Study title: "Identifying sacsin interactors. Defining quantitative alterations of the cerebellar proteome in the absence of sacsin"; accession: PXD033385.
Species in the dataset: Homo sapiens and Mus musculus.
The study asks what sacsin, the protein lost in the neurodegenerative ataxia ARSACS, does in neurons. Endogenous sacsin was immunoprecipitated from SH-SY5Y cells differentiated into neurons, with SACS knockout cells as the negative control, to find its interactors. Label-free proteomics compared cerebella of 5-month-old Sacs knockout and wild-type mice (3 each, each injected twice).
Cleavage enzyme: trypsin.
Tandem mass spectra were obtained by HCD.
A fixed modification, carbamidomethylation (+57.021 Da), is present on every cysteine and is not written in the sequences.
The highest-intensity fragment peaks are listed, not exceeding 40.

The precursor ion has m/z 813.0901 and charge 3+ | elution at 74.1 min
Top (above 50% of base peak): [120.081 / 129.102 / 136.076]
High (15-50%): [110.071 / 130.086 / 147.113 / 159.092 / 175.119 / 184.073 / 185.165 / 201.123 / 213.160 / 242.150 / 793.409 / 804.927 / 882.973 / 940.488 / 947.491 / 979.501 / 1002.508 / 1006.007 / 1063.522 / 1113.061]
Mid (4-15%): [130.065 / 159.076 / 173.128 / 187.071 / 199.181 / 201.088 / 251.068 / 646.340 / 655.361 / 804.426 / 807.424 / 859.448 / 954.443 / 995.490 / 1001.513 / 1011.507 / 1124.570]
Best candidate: VLVDMDGVLADFESGLLQGFRR
Confidence: 0.90
PTMs: none
Molecular formula: C108H173N29O33S
Explained intensity: 46%
Cleavages seen: 8 of 21
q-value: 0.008
From protein: 5'(3')-deoxyribonucleotidase, cytosolic type (Nt5c, Q9JM14)
Protein positions: 9-30
Taxon: Mus musculus
Measured neutral mass: 2436.248 Da
Fragment matches: 120.081 = imm. F | 159.076 = int. AD-CO | 175.119 = y1 | 185.165 = a2 | 187.071 = int. AD | 213.160 = b2 | 242.150 = int. LQ | 646.340 = y5-NH3 | 655.361 = y11²⁺ | 804.927 = y14²⁺ | 882.973 = y16²⁺ | 940.488 = y17²⁺ | 1006.007 = y18²⁺ | 1063.522 = y19²⁺ | 1113.061 = y20²⁺